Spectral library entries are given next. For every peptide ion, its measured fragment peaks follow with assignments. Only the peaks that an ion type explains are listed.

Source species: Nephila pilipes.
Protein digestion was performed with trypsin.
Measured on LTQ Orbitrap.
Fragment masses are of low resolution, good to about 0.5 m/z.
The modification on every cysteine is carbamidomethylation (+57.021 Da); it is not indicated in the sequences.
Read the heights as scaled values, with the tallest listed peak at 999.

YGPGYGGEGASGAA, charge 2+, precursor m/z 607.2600
305.04  246 (y4+)
375.08  174 (b4+)
415.25  102 (y6-H2O+)
433.34  174 (y6+)
538.20  958 (b5+)
577.06  104 (b6-H2O+)
595.14  149 (b6+)
598.14  999 (precursor-H2O++)
619.16  105 (y8+)
676.23  798 (y9+)
781.28  362 (b8+)
838.32  96 (b9+)
909.07  528 (b10+)
996.23  308 (b11+)
1053.40  825 (b12+)
1124.37  223 (b13+)
Probability: 99%

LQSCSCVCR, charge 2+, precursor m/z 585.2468
225.07  61 (b2-NH3+)
242.04  117 (b2+)
335.23  83 (y2+)
434.14  21 (y3+)
455.69  36 (y7-H2O++)
464.77  54 (y7++)
576.94  241 (precursor-NH3++)
594.27  48 (y4+)
681.22  106 (y5+)
841.40  54 (y6+)
910.40  80 (y7-H2O+)
928.34  999 (y7+)
995.32  26 (b8+)
Probability: 99%